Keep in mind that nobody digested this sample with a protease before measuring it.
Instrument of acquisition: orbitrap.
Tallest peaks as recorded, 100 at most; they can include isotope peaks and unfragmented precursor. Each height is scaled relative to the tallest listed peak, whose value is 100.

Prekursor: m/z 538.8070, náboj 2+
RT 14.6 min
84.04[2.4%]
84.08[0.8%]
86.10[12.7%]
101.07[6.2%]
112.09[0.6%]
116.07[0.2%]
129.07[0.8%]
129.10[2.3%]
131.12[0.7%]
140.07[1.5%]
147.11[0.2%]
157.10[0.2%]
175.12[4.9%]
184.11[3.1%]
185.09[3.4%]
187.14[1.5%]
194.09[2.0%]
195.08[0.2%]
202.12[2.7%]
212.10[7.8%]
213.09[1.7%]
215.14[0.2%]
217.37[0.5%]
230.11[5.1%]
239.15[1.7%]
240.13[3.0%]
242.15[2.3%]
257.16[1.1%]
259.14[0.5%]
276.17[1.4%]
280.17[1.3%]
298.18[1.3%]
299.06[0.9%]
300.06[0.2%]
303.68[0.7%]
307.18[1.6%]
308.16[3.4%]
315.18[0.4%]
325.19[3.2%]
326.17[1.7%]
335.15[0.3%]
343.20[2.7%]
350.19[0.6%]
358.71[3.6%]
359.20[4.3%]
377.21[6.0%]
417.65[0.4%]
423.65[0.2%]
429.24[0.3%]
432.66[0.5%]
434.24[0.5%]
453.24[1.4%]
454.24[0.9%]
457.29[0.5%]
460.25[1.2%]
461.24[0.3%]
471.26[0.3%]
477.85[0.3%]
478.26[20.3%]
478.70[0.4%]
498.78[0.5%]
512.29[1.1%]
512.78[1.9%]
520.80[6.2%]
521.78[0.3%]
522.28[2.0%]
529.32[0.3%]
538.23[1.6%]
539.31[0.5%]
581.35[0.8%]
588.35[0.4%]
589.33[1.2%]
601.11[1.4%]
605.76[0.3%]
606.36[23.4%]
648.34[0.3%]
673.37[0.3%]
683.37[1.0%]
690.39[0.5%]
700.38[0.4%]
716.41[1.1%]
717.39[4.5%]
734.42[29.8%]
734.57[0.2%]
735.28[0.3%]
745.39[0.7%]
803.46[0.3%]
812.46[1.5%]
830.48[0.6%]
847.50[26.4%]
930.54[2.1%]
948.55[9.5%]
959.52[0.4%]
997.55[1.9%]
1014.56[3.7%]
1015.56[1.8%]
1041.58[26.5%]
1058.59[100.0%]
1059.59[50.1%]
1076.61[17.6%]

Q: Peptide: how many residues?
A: Number of residues: 9.

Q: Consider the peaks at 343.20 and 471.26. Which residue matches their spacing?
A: Here the gap is 128.06, a match for glutamine (Q) with its residue mass of 128.06.

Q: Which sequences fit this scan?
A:
* QTIQKTTTR (prob. 0.99)

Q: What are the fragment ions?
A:
Q-NH3 immonium: 84.04
K-NH3 immonium: 84.08
L/I immonium: 86.10
a1: 101.07
R-NH3 immonium: 112.09
y1: 175.12
internal-TI-CO: 187.14
a2: 202.12
b2-H2O: 212.10
b2-NH3: 213.09
internal-TI: 215.14
b2: 230.11
internal-IQ: 242.15
internal-QK: 257.16
y2-NH3: 259.14
y2: 276.17
y5^2+: 303.68
b3-H2O: 325.19
b3-NH3: 326.17
b3: 343.20
y6-H2O^2+: 358.71
y3-H2O: 359.20
y3: 377.21
b4-H2O: 453.24
y4-H2O: 460.25
y4-NH3: 461.24
b4: 471.26
y4: 478.26
b5-H2O: 581.35
y5-H2O: 588.35
y5-NH3: 589.33
y5: 606.36
b6-NH3: 683.37
y6-H2O: 716.41
y6-NH3: 717.39
y6: 734.42
y7-NH3: 830.48
y7: 847.50
y8-H2O: 930.54
y8: 948.55
p: 1076.61